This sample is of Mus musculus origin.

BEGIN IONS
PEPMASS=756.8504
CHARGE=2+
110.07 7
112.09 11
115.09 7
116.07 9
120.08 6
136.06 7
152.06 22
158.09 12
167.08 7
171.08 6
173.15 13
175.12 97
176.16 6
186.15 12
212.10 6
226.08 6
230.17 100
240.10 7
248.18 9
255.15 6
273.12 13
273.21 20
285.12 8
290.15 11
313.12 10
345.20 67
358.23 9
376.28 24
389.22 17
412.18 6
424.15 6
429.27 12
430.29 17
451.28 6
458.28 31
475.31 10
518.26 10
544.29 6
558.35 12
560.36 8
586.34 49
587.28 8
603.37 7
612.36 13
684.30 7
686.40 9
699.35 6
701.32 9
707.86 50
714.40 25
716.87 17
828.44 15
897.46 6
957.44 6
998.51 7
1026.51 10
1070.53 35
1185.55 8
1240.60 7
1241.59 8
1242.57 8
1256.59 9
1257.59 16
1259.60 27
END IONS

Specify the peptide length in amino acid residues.
10 residues.

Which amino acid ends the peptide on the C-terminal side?
It is arginine (R).

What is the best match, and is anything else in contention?
(+229.16)-DLQQNS(+79.97)EVDR 0.99

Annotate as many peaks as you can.
* 175.12 = y1
* 290.15 = y2
* 389.22 = y3
* 518.26 = y4
* 345.20 = b1
* 458.28 = b2
* 586.34 = b3
* 714.40 = b4
* 828.44 = b5
* 158.09 = y1-NH3
* 273.12 = y2-NH3
* 587.28 = y5-H3PO4
* 701.32 = y6-H3PO4
* 957.44 = y8-H3PO4
* 1070.53 = y9-H3PO4
* 897.46 = b6-H3PO4
* 1026.51 = b7-H3PO4
* 1240.60 = b9-H3PO4
* 430.29 = a2
* 558.35 = a3
* 686.40 = a4
* 707.86 = precursor-H3PO4 2+
* 112.09 = Imm-R-NH3
* 230.17 = intact tag
* 1241.59 = b9-H3PO4 iso1

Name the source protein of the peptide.
Receptor-type tyrosine-protein phosphatase N2 (Ptprn2, P80560), residues 306 to 315.